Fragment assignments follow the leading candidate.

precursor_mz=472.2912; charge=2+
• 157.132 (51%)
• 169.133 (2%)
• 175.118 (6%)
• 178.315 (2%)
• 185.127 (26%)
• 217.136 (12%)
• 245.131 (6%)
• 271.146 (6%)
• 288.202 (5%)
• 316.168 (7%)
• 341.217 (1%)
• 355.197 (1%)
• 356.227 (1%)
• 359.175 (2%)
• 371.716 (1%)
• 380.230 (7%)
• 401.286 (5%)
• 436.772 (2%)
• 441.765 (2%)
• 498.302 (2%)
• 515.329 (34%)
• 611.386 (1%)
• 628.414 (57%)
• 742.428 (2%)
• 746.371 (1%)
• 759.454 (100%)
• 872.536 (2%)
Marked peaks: 157.13 = a2, 175.12 = y1, 185.13 = b2, 217.14 = int(LM-CO), 245.13 = int(LM), 288.20 = y2, 316.17 = b3, 341.22 = int(LNL), 359.18 = int(MLN), 371.72 = y6-NH3++, 380.23 = y6++, 401.29 = y3, 436.77 = y7++, 498.30 = y4-NH3, 515.33 = y4, 611.39 = y5-NH3, 628.41 = y5, 742.43 = y6-NH3, 759.45 = y6, 872.54 = y7
Best candidate: ALMLNLIR
Confidence: firm, 99%
Molecular formula: C42H78N12O10S; Intensity explained: 95%; Cleavages seen: 7 of 7; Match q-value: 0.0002; Neutral mass: 942.568 Da; Residues the ladder does not order: none

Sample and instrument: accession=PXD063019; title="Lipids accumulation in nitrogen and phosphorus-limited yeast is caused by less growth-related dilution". The study covers Yarrowia lipolytica and Rhodotorula toruloides. The proteins had been digested by trypsin. Peptide fragmentation: HCD.